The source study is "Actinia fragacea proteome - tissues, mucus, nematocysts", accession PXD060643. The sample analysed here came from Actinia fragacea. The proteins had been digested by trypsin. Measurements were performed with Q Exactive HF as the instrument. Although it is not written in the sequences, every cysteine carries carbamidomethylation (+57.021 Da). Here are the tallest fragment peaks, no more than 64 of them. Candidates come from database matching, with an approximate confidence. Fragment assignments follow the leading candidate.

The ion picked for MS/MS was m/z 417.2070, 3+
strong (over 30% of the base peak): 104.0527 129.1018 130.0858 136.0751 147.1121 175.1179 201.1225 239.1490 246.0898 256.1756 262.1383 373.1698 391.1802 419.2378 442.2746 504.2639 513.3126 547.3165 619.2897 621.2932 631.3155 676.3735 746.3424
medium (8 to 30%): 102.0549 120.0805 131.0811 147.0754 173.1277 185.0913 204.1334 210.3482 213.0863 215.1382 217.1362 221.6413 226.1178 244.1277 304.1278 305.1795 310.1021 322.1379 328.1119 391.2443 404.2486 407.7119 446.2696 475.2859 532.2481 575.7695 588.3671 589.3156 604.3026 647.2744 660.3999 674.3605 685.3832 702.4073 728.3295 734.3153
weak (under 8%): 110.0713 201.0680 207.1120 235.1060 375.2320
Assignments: 147.1121: y1, 262.1383: y2, 391.1802: y3, 504.2639: y4, 619.2897: y5, 734.3153: y6, 575.7695: y9^2, 256.1756: b2, 419.2378: b3, 631.3155: b5, 746.3424: b6, 129.1018: y1-18, 130.0858: y1-17, 244.1277: y2-18, 373.1698: y3-18, 239.1490: b2-17, 120.0805: b2-17^2, 728.3295: b6-18, 391.2443: a3, 185.0913: internal PD-28, 213.0863: internal PD, 328.1119: internal PDD, 532.2481: internal RYPD, 102.0549: imm(E), 136.0751: imm(Y)
Sequence: VRYPDDIEDK 0.99
PTMs: none | Elemental formula: C54H84N14O20 | Theoretical neutral mass: 1248.5986 Da | Intensity explained: 55% | Bonds covered: 9 of 9